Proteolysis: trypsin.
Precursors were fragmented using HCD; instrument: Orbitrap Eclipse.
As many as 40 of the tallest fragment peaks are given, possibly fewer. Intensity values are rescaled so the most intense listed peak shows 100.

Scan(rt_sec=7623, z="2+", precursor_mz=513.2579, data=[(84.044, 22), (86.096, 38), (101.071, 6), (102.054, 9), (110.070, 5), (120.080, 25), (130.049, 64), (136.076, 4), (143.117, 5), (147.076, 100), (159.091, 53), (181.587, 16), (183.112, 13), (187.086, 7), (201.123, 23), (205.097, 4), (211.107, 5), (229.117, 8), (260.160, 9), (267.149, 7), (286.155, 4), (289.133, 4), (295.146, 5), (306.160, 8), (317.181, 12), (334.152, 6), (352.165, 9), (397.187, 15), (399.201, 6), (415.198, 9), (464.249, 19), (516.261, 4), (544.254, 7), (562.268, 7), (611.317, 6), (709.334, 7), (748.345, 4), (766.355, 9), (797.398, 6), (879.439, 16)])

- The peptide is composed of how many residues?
  Peptide length = 8 residues.

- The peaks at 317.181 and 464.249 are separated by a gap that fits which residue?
  Measured gap 147.068 versus residue mass 147.068: a match to phenylalanine (F).

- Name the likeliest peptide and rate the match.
  * EVWFFGLQ: 99%

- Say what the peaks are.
  147.076 y1 +Q
260.160 y2 +L
317.181 y3 +G
464.249 y4 +F
611.317 y5 +F
797.398 y6 +W
229.117 b2 +EV
415.198 b3 +W
562.268 b4 +F
709.334 b5 +F
766.355 b6 +G
879.439 b7 +L
130.049 y1-NH3
211.107 b2-H2O
397.187 b3-H2O
544.254 b4-H2O
748.345 b6-H2O
102.054 a1
201.123 a2
205.097 internal-FG
267.149 internal-FF-CO
286.155 internal-VW
295.146 internal-FF
306.160 internal-WF-CO
334.152 internal-WF
352.165 internal-FFG
84.044 immonium E-H2O
86.096 immonium L/I
101.071 immonium Q
120.080 immonium F
159.091 immonium W

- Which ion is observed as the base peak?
  That's y1 at m/z 147.076, in other words the last residue (Q), charge 1+.

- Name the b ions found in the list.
  b2, b3, b4, b5, b6 and b7.

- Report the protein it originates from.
  Moesin (MSN, P26038), residues 41 to 48 (shared; other genes: 1).

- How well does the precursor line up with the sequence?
  theoretical_mz=513.2582; error=-0.6 ppm.